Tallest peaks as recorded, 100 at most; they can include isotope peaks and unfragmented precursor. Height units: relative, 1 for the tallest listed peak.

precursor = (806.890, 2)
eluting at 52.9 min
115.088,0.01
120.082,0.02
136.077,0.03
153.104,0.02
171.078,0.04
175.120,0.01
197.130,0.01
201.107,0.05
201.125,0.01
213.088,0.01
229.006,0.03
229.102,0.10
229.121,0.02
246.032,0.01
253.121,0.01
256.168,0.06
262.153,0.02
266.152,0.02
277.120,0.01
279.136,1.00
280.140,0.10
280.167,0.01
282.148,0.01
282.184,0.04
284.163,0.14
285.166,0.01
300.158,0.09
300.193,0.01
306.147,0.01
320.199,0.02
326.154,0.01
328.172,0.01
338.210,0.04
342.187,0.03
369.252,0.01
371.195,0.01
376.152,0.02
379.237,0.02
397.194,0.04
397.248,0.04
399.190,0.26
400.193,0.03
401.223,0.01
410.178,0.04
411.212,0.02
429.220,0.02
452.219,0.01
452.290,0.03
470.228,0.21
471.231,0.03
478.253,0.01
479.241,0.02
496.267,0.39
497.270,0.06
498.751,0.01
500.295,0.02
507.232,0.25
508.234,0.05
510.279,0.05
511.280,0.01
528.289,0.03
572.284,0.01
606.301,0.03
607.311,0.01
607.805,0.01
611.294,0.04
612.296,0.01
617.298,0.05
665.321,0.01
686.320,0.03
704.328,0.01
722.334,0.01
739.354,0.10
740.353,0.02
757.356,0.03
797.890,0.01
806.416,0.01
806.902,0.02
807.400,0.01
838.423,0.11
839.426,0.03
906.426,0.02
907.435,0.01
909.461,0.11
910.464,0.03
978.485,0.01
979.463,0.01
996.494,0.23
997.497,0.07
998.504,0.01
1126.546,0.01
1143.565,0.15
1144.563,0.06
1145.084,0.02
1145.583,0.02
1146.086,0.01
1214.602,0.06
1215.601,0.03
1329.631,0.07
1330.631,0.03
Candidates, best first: {"(ac)-GALDAFSAVQDPHSR": 0.90}
Molecular formula: C69H105N21O24 | Calculated mass: 1611.7641 Da | Share of listed intensity explained: 54% | Backbone bonds with an ion: 12 of 14 | From protein: Neutrophil cytosol factor 2 (NCF2, P19878) | Precursor neutral mass: 1611.765 Da
Peaks accounted for: 120.08 = immonium F, 171.08 = b2, 175.12 = y1, 201.13 = internal-LD-28, 213.09 = internal-DP, 229.12 = internal-LD, 256.17 = a3, 262.15 = y2, 266.15 = b3-18, 284.16 = b3, 285.17 = b3 13C, 300.16 = internal-ALD, 306.15 = internal-AFS, 371.20 = a4, 399.19 = b4, 400.19 = b4 13C, 452.22 = b5-18, 470.23 = b5, 471.23 = b5 13C, 478.25 = y4-18, 479.24 = y4-17, 496.27 = y4, 497.27 = y4 13C, 498.75 = y9^2, 572.28 = y10^2, 607.81 = y11^2, 611.29 = y5, 612.30 = y5 13C, 617.30 = b6, 665.32 = y12^2, 686.32 = b7-18, 704.33 = b7, 722.33 = y6-17, 739.35 = y6, 740.35 = y6 13C, 757.36 = b8-18, 797.89 = precursor-18^2, 838.42 = y7, 839.43 = y7 13C, 909.46 = y8, 910.46 = y8 13C, 978.49 = y9-18, 979.46 = y9-17, 996.49 = y9, 997.50 = y9 13C, 998.50 = y9 13C2, 1126.55 = y10-17, 1143.57 = y10, 1144.56 = y10 13C, 1214.60 = y11, 1215.60 = y11 13C, 1329.63 = y12, 1330.63 = y12 13C

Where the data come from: Sample: Homo sapiens. Enzyme: trypsin. These are HCD spectra.